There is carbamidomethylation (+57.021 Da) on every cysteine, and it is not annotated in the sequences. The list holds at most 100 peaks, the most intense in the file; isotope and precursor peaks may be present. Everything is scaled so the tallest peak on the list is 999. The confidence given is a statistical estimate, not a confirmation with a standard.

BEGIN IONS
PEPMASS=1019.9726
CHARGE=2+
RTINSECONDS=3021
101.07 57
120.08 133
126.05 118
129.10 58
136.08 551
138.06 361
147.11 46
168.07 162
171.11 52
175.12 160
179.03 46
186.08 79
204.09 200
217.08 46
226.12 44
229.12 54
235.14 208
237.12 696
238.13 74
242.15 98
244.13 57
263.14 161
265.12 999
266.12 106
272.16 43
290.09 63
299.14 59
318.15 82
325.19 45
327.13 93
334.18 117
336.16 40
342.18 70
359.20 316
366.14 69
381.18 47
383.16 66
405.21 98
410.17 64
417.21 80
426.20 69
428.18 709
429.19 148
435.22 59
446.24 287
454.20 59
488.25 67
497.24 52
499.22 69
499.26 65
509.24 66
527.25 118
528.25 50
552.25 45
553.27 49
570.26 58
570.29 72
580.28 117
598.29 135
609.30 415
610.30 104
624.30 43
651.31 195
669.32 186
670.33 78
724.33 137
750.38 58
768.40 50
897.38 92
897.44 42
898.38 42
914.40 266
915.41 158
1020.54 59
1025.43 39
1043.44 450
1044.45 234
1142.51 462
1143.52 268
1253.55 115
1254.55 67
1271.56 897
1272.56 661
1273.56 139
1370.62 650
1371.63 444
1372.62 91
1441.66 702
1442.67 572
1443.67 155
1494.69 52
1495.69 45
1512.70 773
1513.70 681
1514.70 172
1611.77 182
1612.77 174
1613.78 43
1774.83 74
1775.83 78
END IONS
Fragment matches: y1 +R 175.12 | y3 +PS 359.20 | y4 +S 446.24 | y5 +Y 609.30 | y6 +D 724.33 | y7 +W[+3.9949] 914.40 | y8 +E 1043.44 | y9 +V 1142.51 | y10 +E 1271.56 | y11 +V 1370.62 | y12 +A 1441.66 | y13 +A 1512.70 | y14 +V 1611.77 | y15 +Y 1774.83 | b2 +TY 265.12 | b3 +Y 428.18 | b4 +V 527.25 | b5 +A 598.29 | b6 +A 669.32 | b7 +V 768.40 | b8 +E 897.44 | y3-17 342.18 | y7-17 897.38 | y8-18 1025.43 | y10-18 1253.55 | y13-18 1494.69 | b3-18 410.17 | b4-18 509.24 | b5-18 580.28 | b6-18 651.31 | b7-18 750.38 | a2 237.12 | a4 499.26 | a5 570.29 | int VA 171.11 | int VE 229.12 | int YV-28 235.14 | int VAA 242.15 | int YV 263.14 | int YY-28 299.14 | int YY 327.13 | int YVA 334.18 | int YVAA 405.21 | int YYV 426.20 | int YYVA 497.24 | Imm-Y 136.08 | a2 M+1 238.13 | b2 M+1 266.12 | b3 M+1 429.19 | b4 M+1 528.25 | y5 M+1 610.30 | b6 M+1 670.33 | y7-17 M+1 898.38 | y7 M+1 915.41 | y8 M+1 1044.45 | y9 M+1 1143.52 | y10-18 M+1 1254.55 | y10 M+1 1272.56 | y10 M+2 1273.56 | y11 M+1 1371.63 | y11 M+2 1372.62 | y12 M+1 1442.67 | y12 M+2 1443.67 | y13-18 M+1 1495.69 | y13 M+1 1513.70 | y13 M+2 1514.70 | y14 M+1 1612.77 | y14 M+2 1613.78 | y15 M+1 1775.83
Best hit: TYYVAAVEVEW[+3.9949]DYSPSR - 0.90
Error: -0.7 ppm | Intensity explained: 87% | Organism: Mus musculus | Precursor neutral mass: 2037.931 Da | Order not shown by the fragments: T1-Y2, P15-S16

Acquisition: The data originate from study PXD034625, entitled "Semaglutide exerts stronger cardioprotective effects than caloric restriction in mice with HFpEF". This one is from Mus musculus. Conditions of this sample: material: blood plasma. Protein digestion was performed with trypsin. Method used for fragmentation: HCD.